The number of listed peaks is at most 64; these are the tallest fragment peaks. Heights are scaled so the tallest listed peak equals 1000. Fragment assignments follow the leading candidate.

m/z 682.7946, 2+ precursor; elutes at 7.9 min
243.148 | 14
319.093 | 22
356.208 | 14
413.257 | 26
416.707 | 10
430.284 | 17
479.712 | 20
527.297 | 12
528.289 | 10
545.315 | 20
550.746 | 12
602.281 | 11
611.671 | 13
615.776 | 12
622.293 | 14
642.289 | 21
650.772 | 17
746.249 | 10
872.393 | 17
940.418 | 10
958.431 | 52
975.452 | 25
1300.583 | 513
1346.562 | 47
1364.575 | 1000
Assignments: 430.284 is y3 +RVR, 545.315 is y4 +D, 975.452 is y10, 319.093 is b2 +[Acetyl]-M[Oxidation]E, 413.257 is y3-NH3, 527.297 is y4-H2O, 528.289 is y4-NH3, 958.431 is y10-NH3, 479.712 is y10-NH3(2+)
Sequence: [Acetyl]-M[Oxidation]EASGGGGDDRVR (confidence 0.90)
Mods: acetylation on the N-terminus and oxidation on M1
Formula: C51H85N19O23S
Theoretical neutral mass: 1363.5786 Da
Precursor mass error: -2.9 ppm
Bond coverage: 4 of 12
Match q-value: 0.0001
Protein: Vesicle-associated membrane protein 8 (VAMP8, Q3T0Y8)
Organism: Bos taurus
Order taken from the database: M1-E2, S4-D9, R11-R13

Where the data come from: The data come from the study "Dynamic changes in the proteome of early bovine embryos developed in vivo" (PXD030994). Species of origin: Bos taurus. Conditions of this sample: strain: Holstein (donor dams); material: pooled embryos; setting: developed in vivo; time: blastocyst. Cleavage enzyme: trypsin. Spectrometer: timsTOF Pro.